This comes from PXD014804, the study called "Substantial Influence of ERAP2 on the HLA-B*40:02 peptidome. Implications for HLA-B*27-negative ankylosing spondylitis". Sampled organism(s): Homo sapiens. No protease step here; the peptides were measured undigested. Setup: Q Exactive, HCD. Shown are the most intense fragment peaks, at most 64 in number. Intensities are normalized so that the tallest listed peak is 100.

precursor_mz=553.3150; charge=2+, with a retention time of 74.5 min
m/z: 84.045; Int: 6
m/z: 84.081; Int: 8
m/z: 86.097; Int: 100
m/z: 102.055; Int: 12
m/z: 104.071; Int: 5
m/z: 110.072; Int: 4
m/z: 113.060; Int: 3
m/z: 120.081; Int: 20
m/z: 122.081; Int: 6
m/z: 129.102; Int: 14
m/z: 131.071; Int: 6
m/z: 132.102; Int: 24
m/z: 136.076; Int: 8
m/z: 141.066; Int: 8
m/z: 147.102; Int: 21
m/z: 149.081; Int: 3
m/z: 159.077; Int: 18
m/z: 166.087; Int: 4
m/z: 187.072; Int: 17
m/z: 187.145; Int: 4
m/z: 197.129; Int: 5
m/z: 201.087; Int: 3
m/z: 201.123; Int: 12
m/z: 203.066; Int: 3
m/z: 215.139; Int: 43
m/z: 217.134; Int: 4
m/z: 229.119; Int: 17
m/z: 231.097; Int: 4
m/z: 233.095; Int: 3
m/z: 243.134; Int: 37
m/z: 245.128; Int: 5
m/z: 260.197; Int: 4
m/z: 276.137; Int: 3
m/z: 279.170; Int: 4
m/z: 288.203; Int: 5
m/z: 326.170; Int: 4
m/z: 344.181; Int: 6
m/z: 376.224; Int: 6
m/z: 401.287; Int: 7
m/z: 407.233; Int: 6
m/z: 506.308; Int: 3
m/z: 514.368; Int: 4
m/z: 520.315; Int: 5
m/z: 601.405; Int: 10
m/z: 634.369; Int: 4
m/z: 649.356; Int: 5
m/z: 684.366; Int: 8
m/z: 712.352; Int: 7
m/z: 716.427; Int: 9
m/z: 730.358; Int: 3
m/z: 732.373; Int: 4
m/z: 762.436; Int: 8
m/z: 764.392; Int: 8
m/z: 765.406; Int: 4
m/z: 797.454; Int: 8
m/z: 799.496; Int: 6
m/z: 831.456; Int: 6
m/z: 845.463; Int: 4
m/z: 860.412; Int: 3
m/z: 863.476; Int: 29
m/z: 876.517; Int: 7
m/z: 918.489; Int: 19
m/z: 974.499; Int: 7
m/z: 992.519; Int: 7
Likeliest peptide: LETLEIM[Oxidation]KL, 0.99
Chemical formula: C49H88N10O16S
Precursor mass error: +4.9 ppm
Share of listed intensity explained: 49%
Bond coverage: 8 of 8
From protein: Pyruvate dehydrogenase phosphatase regulatory subunit, mitochondrial (PDPR, Q8NCN5)
Position in protein: 346-354
Protein's organism: Homo sapiens
Observed mass: 1104.615 Da
Residues the ladder does not order: none
Peak annotations: 132.10 [y1 +L]; 260.20 [y2 +K]; 407.23 [y3 +M[Oxidation]]; 520.32 [y4 +I]; 649.36 [y5 +E]; 762.44 [y6 +L]; 863.48 [y7 +T]; 992.52 [y8 +E]; 243.13 [b2 +LE]; 344.18 [b3 +T]; 799.50 [y7-64]; 845.46 [y7-18]; 326.17 [b3-18]; 215.14 [a2]; 231.10 [int. ET]; 276.14 [int. M[Oxidation]K]; 84.05 [immonium E-18]; 84.08 [immonium K-17]; 86.10 [immonium L/I]; 102.06 [immonium E]
Looks chimeric with: GESDDSILRL/2 at m/z 552.78, with 187.07 [b2]; 288.20 [y2]; 401.29 [y3]; 514.37 [y4]; 601.41 [y5]; 716.43 [y6]; 831.46 [y7]; 918.49 [y8]